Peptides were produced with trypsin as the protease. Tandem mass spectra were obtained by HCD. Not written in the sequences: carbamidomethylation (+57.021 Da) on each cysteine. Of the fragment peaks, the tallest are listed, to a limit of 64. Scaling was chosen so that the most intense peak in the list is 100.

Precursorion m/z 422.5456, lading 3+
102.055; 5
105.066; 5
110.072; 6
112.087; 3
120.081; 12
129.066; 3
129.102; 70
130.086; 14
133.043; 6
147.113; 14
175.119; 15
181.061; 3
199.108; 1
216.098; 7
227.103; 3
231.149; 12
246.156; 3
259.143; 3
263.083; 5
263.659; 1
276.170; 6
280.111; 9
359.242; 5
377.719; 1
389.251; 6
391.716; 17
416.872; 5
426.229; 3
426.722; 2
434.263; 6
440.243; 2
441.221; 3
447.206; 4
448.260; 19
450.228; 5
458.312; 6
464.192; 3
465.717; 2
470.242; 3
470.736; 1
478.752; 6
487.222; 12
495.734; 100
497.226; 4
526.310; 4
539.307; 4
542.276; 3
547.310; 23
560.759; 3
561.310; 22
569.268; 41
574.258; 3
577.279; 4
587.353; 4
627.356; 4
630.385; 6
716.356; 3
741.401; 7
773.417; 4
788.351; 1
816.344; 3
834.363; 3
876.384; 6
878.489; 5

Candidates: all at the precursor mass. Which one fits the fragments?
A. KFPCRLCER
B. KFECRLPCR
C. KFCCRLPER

A, sequence KFPCRLCER. Totals of matched b and y ions: 7 for A, 4 for B and 4 for C.

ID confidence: near certain
Annotation:
102.055  E immonium
112.087  R-NH3 immonium
120.081  F immonium
133.043  C(cam) immonium
175.119  y1
259.143  b2-NH3
276.170  b2
416.872  parent-NH3+++
447.206  y6++
464.192  y3
487.222  y7-NH3++
495.734  y7++
560.759  y8-NH3++
569.268  y8++
577.279  y4
716.356  y5-NH3
816.344  int(PCRLCE)
876.384  y6-NH3